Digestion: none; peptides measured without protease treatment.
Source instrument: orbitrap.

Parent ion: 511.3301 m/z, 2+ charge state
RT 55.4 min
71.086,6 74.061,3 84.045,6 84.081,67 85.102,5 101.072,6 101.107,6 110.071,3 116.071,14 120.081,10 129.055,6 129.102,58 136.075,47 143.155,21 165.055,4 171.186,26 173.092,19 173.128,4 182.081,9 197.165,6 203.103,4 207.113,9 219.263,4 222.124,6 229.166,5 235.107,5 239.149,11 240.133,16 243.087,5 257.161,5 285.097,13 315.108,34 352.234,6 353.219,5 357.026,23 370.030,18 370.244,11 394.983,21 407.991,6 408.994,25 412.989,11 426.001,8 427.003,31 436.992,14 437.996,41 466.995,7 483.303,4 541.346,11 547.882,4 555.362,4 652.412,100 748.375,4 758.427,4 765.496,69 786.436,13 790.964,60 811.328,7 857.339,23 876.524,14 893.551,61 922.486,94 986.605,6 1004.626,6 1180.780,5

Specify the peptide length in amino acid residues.
The peptide has 9 residues.

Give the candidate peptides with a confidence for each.
KQIPRILGP
Reliability: very strong

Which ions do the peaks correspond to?
84.045: imm. Q-NH3
84.081: imm. K-NH3
101.072: imm. Q
101.107: a(1)
116.071: y(1)
173.092: y(2)
229.166: a(2)
239.149: b(2)-H2O
240.133: b(2)-NH3
257.161: b(2)
352.234: b(3)-H2O
353.219: b(3)-NH3
370.244: b(3)
555.362: y(5)
652.412: y(6)
765.496: y(7)
876.524: y(8)-NH3
893.551: y(8)

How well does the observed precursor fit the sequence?
Calculated m/z 511.3295 implies an error of +1.2 ppm.

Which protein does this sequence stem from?
Large ribosomal subunit protein uL1 (RPL10A, P62906), residues 118 to 126.

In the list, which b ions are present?
b2 and b3.

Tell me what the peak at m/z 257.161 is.
m/z 257.161 is b(2): the first 2 residues (KQ), charge 1+.